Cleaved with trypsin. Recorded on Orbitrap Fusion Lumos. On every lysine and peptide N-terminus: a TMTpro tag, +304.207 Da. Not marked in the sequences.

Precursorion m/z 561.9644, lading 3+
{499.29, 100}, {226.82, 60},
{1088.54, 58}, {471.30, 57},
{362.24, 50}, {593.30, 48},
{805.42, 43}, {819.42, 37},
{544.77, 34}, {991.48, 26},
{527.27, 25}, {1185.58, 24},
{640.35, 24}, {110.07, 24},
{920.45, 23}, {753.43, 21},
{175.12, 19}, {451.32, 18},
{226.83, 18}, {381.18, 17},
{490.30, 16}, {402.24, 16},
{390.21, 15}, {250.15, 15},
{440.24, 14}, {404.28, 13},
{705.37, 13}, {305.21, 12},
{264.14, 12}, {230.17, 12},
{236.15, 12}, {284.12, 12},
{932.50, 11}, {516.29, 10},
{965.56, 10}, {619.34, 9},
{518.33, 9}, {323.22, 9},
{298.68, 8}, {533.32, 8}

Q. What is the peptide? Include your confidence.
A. GHPPADWETLTR, probability 0.99

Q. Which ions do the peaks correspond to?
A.
  499.29 b2
  1088.54 y9
  471.30 a2
  362.24 b1
  593.30 y10(2+)
  805.42 y6
  544.77 y9(2+)
  991.48 y8
  1185.58 y10
  110.07 immonium H
  920.45 y7
  175.12 y1
  381.18 internal-PPAD
  490.30 y4
  250.15 b2(2+)
  440.24 b6(2+)
  305.21 cleaved tag
  284.12 internal-PAD
  619.34 y5
  298.68 b3(2+)

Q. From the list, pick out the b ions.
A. b1, b2, b3 and b6.

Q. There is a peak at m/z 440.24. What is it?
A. The signal at m/z 440.24 is annotated b6(2+): the first 6 residues (GHPPAD), charge 2+.

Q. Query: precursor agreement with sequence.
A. The calculated m/z is 561.9640, so the error is +0.7 ppm.

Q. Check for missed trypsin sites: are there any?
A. The peptide contains none.